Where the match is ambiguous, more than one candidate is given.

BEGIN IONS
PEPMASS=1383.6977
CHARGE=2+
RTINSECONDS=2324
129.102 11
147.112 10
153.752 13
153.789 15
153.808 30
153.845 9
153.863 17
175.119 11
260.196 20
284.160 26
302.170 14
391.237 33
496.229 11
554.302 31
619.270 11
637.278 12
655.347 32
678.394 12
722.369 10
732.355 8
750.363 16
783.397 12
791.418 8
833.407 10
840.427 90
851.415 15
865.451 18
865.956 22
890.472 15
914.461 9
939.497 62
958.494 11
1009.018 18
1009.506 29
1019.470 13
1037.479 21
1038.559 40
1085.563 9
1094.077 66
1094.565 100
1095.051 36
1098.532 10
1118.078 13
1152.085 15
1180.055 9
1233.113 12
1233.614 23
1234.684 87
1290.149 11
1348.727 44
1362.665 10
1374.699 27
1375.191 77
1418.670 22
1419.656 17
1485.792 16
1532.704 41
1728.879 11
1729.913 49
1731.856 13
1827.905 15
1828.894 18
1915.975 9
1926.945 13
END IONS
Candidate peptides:
1. STLYDGLTGEPFHNPVVVGQTYMLK, 99%
Modified residues: none | Formula: C126H192N30O38S | Monoisotopic mass: 2765.3735 Da | Explained intensity: 75% | Bond coverage: 18 of 24 | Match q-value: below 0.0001 | Protein match: DNA-directed RNA polymerase subunit beta (rpoB, B2UQY2) | Location: 1139-1163 | Organism: Akkermansia muciniphila | Precursor neutral mass: 2765.381 Da
Marked peaks:
147.112  y1
260.196  y2
391.237  y3
554.302  y4
655.347  y5
783.397  y6
840.427  y7
939.497  y8
1038.559  y9
1234.684  y11
1348.727  y12
1485.792  y13
1729.913  y15
865.451  y15²⁺
1915.975  y17
958.494  y17²⁺
1009.018  y18²⁺
1094.077  y20²⁺
1233.113  y22²⁺
302.170  b3
637.278  b6
750.363  b7
851.415  b8
1037.479  b10
1418.670  b13
1532.704  b14
1827.905  b17
914.461  b17²⁺
1926.945  b18
129.102  y1-H2O
1085.563  y20-NH3²⁺
284.160  b3-H2O
619.270  b6-H2O
732.355  b7-H2O
833.407  b8-H2O
1019.470  b10-H2O
1098.532  b21-NH3²⁺
1180.055  b22-NH3²⁺
722.369  a7
1374.699  precursor-H2O²⁺
1375.191  precursor-NH3²⁺
496.229  internal-PFHN
865.956  y15²⁺ 13C
1233.614  y22²⁺ 13C
1828.894  b17 13C

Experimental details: Derived from Akkermansia muciniphila ATCC BAA-835. Sample details: strain: MucT (ATCC BAA-835); material: cells; medium: basal medium; treatment: vehicle control; time: 21 h. The digest was prepared with trypsin. Instrument: Orbitrap Exploris 480, HCD.